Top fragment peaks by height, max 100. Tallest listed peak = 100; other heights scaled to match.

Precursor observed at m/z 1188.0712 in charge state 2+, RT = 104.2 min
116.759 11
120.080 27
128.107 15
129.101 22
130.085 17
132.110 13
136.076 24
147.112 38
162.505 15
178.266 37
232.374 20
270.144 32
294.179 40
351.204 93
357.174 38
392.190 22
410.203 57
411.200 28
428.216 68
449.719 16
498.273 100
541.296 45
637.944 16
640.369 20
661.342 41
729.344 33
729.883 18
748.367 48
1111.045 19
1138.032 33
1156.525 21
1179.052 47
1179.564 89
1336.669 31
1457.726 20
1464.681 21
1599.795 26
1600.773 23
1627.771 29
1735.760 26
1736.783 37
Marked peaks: 147.112 y1, 294.179 y2, 351.204 y3, 498.273 y4, 661.342 y5, 748.367 y6, 729.344 y11^2, 1735.760 y13, 270.144 b2, 357.174 b3, 428.216 b4, 541.296 b5, 640.369 b6, 1336.669 b11, 1627.771 b13, 129.101 y1-18, 130.085 y1-17, 410.203 b4-18, 128.107 a1, 1179.052 precursor-18^2, 1179.564 precursor-17^2, 120.080 Imm-F, 136.076 Imm-Y
Possible identities:
#1 [Acetyl]-LNSAIVYDRDFQYSYFGFK - probable
Modified residues: acetylation on the N-terminus
Molecular formula: C113H155N25O32
Precursor mass error: +0.4 ppm
Backbone bonds with an ion: 13 of 18
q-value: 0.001
Precursor neutral mass: 2374.128 Da
Residues whose order the peaks leave open: L1-N2, Y7-D8, R9-F11, Q12-Y13

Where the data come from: Sample details: organism: Saccharomyces cerevisiae. Digestion: trypsin. For these spectra the fragmentation method was HCD.